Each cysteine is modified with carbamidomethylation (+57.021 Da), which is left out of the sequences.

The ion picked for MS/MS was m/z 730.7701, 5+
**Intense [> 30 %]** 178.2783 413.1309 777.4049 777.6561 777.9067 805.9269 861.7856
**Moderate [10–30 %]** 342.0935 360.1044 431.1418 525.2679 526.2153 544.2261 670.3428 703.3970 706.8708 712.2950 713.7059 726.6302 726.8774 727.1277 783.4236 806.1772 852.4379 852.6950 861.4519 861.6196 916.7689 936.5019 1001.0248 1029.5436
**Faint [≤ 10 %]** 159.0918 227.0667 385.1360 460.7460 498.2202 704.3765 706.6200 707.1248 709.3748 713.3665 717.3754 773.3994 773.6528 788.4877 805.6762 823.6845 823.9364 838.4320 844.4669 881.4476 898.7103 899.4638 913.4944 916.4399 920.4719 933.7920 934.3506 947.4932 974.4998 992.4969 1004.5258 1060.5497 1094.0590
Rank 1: EDDALWPPPDRVGRQELEIVIGDEHISFTTSK
Assignment confidence: 90%
Mods: none
Calculated mass: 3648.8060 Da
Intensity explained: 21%
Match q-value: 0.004
Peak labels: [(227.0667, "b2-18"), (342.0935, "b3-18"), (360.1044, "b3"), (413.1309, "b4-18"), (431.1418, "b4"), (460.7460, "y8^2"), (525.2679, "y9^2"), (526.2153, "b5-18"), (544.2261, "b5"), (670.3428, "y6"), (712.2950, "b6-18"), (717.3754, "y13^2"), (783.4236, "y7"), (838.4320, "y15^2")]

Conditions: The study covers Homo sapiens and Mus musculus. Sample details: genotype: JMJD5 catalytically dead mutant. Enzyme: trypsin. Fragment spectra were generated by HCD and measured on Orbitrap Fusion Lumos.